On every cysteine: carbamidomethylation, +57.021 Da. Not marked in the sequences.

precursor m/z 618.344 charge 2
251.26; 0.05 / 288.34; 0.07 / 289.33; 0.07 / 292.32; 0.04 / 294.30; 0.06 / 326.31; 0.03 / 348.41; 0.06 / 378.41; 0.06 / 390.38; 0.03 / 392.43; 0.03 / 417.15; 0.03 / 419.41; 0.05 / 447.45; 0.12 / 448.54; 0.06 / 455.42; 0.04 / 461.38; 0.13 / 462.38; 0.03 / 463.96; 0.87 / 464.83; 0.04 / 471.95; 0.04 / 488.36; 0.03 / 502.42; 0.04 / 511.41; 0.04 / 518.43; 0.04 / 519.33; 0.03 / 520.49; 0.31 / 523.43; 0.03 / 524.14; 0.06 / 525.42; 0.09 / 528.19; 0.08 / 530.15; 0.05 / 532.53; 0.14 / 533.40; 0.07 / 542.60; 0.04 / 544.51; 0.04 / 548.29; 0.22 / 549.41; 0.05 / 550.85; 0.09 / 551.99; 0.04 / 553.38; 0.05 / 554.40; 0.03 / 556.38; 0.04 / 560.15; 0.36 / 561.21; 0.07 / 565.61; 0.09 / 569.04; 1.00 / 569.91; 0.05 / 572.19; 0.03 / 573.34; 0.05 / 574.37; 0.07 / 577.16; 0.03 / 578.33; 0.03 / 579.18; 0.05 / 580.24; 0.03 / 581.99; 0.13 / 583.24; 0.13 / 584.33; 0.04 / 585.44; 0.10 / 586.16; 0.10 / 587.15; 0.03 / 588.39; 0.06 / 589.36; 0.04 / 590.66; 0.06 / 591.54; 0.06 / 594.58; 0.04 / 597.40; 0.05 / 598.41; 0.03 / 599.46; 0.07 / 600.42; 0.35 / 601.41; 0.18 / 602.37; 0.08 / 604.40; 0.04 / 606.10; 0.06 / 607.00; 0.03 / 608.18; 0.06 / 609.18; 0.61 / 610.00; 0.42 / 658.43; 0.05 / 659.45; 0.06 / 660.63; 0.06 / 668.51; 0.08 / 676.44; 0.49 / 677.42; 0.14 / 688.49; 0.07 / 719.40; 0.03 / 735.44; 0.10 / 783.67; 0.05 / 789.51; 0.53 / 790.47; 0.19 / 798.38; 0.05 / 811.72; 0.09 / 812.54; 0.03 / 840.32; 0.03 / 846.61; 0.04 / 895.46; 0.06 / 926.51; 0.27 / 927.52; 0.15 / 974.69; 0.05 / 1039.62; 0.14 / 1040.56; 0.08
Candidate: VPIHLQSAQSR
Estimated confidence: firm, 99%
Modified residues: none; Share of listed intensity explained: 52%; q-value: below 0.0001; Protein: dihydropyrimidinase (A0A8W8MU82); Position in protein: 122-132; Protein's organism: Magallana gigas; Neutral mass: 1234.673 Da; Stretches of unproven order: S10-R11
Peak assignments: b3-H2O (292.32); y3 (390.38); a4 (419.41); b4 (447.45); y4 (461.38); y4 iso1 (462.38); y8++ (463.96); y9++ (520.49); y5 (548.29); y5 iso1 (549.41); y10++ (569.04); p-H2O++ (609.18); y6-H2O (658.43); y6 (676.44); y6 iso1 (677.42); b6 (688.49); y7 (789.51); y7 iso1 (790.47); b8 (846.61); y8 (926.51); y8 iso1 (927.52); b9 (974.69); y9 (1039.62); y9 iso1 (1040.56)

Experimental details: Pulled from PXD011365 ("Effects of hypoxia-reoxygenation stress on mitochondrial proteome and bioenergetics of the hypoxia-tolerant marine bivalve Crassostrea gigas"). organism=Magallana gigas. The digesting enzyme was trypsin. Fragment masses are of low resolution, good to about 0.5 m/z.